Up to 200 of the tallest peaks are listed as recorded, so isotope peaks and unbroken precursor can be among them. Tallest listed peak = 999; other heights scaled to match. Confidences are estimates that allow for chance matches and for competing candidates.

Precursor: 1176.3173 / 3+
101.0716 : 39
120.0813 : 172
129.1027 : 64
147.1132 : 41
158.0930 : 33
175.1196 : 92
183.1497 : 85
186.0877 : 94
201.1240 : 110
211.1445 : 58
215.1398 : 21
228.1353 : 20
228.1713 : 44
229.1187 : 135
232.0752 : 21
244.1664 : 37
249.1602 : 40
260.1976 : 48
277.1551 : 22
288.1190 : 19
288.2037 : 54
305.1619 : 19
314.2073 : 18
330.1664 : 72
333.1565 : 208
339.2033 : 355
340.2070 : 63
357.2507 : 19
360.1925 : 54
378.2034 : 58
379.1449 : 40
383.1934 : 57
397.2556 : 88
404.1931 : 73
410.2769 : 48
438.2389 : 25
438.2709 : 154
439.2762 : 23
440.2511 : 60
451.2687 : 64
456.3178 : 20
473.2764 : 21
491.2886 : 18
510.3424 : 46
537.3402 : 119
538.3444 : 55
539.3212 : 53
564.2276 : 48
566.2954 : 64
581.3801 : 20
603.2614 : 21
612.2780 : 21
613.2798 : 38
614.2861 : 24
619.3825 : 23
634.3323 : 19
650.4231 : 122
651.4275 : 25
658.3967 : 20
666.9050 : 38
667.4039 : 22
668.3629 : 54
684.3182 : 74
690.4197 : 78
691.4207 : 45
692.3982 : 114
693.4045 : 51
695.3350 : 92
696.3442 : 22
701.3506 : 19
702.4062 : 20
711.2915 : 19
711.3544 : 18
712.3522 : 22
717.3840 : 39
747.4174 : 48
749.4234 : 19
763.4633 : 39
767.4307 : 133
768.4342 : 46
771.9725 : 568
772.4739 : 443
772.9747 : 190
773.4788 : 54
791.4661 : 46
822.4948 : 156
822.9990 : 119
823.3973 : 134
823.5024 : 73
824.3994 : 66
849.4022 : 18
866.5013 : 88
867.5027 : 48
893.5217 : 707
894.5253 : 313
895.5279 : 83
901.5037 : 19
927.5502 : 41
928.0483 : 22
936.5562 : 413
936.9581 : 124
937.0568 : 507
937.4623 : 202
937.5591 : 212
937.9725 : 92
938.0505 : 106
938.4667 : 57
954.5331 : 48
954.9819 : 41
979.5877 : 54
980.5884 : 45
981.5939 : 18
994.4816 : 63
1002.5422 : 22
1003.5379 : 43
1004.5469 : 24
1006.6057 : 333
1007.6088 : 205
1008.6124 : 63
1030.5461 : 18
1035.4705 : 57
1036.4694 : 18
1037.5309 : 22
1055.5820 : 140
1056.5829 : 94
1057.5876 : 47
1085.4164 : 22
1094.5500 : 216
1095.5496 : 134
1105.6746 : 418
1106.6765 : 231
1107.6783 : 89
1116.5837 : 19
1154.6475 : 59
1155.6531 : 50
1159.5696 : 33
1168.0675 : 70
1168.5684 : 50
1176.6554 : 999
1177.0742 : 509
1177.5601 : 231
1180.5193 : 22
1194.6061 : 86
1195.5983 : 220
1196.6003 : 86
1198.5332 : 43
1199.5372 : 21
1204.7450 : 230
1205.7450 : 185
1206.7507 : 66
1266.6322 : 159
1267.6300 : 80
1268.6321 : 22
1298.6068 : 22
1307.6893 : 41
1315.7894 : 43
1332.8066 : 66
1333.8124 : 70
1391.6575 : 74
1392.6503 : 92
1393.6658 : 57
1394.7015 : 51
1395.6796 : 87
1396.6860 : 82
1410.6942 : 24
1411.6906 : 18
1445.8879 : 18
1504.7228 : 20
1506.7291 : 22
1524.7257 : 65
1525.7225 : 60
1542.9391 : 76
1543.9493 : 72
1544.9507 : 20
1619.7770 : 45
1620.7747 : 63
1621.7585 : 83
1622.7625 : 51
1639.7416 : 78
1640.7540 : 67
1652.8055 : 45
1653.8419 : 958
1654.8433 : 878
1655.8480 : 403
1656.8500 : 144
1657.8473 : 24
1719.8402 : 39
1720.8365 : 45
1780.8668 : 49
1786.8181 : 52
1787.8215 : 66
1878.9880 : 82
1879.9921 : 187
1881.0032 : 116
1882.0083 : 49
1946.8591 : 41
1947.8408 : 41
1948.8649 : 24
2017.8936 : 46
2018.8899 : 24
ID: [Acetyl]-QDPFPLYPGEVLEKDITPLQVVLPNTALHLK
Probability correct: 0.90
Error: +5.0 ppm; Share of listed intensity explained: 39%; From protein: Major vault protein (MVP, Q14764); Organism: Homo sapiens; Measured neutral mass: 3525.930 Da
Peaks accounted for: 101.0716: imm(Q), 120.0813: imm(F), 129.1027: y1-H2O, 147.1132: y1, 260.1976: y2, 330.1664: int. DIT, 339.2033: int. PLQ, 340.2070: int. PLQ iso1, 383.1934: int. PGEV, 397.2556: y3, 438.2709: int. PLQV, 439.2762: int. PLQV iso1, 440.2511: int. TPLQ, 510.3424: y4, 537.3402: int. PLQVV, 538.3444: int. PLQVV iso1, 581.3801: y5, 634.3323: int. PNTALH, 650.4231: int. PLQVVL, 651.4275: int. PLQVVL iso1, 658.3967: y12-NH3 2+, 666.9050: y12 2+, 667.4039: y12 2+ iso1, 763.4633: y14-NH3 2+, 771.9725: y14 2+, 772.4739: y14 2+ iso1, 772.9747: y14 2+ iso2, 773.4788: y14 2+ iso3, 822.4948: y15 2+, 822.9990: y15 2+ iso1, 823.5024: y15 2+ iso2, 893.5217: y8, 894.5253: y8 iso1, 895.5279: y8 iso2, 927.5502: y17-H2O 2+, 928.0483: y17-H2O 2+ iso1, 936.5562: y17 2+, 937.0568: y17 2+ iso1, 937.5591: y17 2+ iso2, 1006.6057: y9, 1007.6088: y9 iso1, 1008.6124: y9 iso2, 1105.6746: y10, 1106.6765: y10 iso1, 1107.6783: y10 iso2, 1204.7450: y11, 1205.7450: y11 iso1, 1206.7507: y11 iso2, 1332.8066: y12, 1333.8124: y12 iso1, 1445.8879: y13, 1542.9391: y14, 1543.9493: y14 iso1, 1544.9507: y14 iso2

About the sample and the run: The material is from Homo sapiens. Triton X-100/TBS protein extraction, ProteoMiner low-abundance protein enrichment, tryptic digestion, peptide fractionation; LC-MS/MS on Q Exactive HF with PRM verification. Spectra were acquired by HCD fragmentation.